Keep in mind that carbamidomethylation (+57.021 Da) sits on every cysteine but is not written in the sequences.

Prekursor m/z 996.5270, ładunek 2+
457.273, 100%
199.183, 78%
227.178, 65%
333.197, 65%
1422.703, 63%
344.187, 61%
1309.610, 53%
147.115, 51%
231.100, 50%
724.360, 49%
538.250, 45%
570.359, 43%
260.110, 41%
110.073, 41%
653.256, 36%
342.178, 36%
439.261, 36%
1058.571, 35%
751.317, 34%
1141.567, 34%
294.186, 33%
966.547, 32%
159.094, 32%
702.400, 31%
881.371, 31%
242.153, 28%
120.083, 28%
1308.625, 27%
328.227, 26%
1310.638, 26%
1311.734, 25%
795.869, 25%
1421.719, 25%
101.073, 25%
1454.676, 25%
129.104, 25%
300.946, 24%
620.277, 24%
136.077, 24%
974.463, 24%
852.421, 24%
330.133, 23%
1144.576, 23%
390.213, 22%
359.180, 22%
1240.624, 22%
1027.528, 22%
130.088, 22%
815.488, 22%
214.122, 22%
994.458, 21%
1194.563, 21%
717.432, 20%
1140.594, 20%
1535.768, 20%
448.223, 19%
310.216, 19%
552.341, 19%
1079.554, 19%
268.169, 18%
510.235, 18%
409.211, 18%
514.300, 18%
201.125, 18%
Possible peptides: {"IITEIIDN(deam)NLQSVEDFK": "90%", "IITEIIDNN(deam)LQSVEDFK": "5%"}
Localization is not certain.
Mods: deamidation on N8; Elemental formula: C88H142N20O32; Precursor mass error: +14.8 ppm; Matched intensity: 51%; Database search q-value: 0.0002; Protein match: Aspartyl/glutamyl-tRNA(Asn/Gln) amidotransferase subunit B (gatB, A0A1D2LXJ6); Protein positions: 422-438; Species: Brochothrix thermosphacta; Neutral mass: 1991.039 Da
Annotation under the best match: 101.073 imm Q, 120.083 imm F, 129.104 y1-H2O, 130.088 y1-NH3, 147.115 y1, 199.183 a2, 227.178 b2, 231.100 internal-TE, 242.153 internal-LQ, 294.186 y2, 310.216 b3-H2O, 328.227 b3, 344.187 internal-ITE, 409.211 y3, 439.261 b4-H2O, 457.273 b4, 538.250 y4, 552.341 b5-H2O, 570.359 b5, 724.360 y6, 852.421 y7, 1027.528 b9, 1079.554 y9, 1194.563 y10, 1309.610 y11, 1422.703 y12, 1535.768 y13

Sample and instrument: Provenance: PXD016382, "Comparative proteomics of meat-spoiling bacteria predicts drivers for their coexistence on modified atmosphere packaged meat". Conditions of this sample: material: bacterial cells; medium: meat simulation medium; time: exponential growth phase. The proteins underwent trypsin digestion. Fragment spectra were generated by HCD and measured on Q Exactive HF-X.